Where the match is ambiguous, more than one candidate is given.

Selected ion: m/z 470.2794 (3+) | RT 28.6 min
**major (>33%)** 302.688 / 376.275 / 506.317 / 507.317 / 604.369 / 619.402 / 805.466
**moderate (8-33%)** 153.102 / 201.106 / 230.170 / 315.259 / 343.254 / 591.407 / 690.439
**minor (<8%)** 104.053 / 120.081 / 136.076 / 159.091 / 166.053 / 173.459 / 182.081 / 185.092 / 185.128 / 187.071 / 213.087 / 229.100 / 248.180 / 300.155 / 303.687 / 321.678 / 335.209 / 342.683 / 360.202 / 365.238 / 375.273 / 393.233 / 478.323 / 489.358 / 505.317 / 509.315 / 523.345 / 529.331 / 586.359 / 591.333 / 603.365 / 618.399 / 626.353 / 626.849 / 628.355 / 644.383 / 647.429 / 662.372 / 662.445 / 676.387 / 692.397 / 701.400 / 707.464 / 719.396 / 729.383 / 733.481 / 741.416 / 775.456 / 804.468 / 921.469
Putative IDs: {"(tmt)-LYLADPMK(tmt)": "high"}
Modified residues: a TMT 6/10/11-plex tag on the N-terminus and a TMT 6/10/11-plex tag on K8
Chemical formula: C60[13C]8H111N11[15N]2O16S
Mass error: -2.7 ppm
Bonds covered: 7 of 7
Source protein: Signal recognition particle 9 kDa protein (SRP9, P49458)
Protein positions: 17-24
Species: Homo sapiens
Measured neutral mass: 1407.816 Da
Residues whose order the peaks leave open: none
Fragment assignments: y2 = 507.317 | y1 = 376.275 | b2 = 506.317 | b5 = 805.466 | b3 = 619.402 | y3 = 604.369 | y3²⁺ = 302.688 | b4 = 690.439 | b1 = 343.254 | intact tag = 230.170 | int PM-CO = 201.106 | a1 = 315.259 | a3 = 591.407 | a2 = 478.323 | int DP-CO = 185.092 | y4 = 719.396 | int AD = 187.071 | Imm-Y = 136.076 | a4 = 662.445 | int DP = 213.087 | int PM = 229.100 | y4²⁺ = 360.202 | Imm-M = 104.053 | int LAD = 300.155 | y3-H2O = 586.359 | int LA = 185.128

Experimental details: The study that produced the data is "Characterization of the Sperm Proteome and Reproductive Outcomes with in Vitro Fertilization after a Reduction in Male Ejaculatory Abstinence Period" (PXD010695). The sample originates from Homo sapiens. Sample conditions: material: sperm from semen; clinical group: normal. Protease: trypsin. Fragment spectra were generated by HCD and measured on Orbitrap Fusion.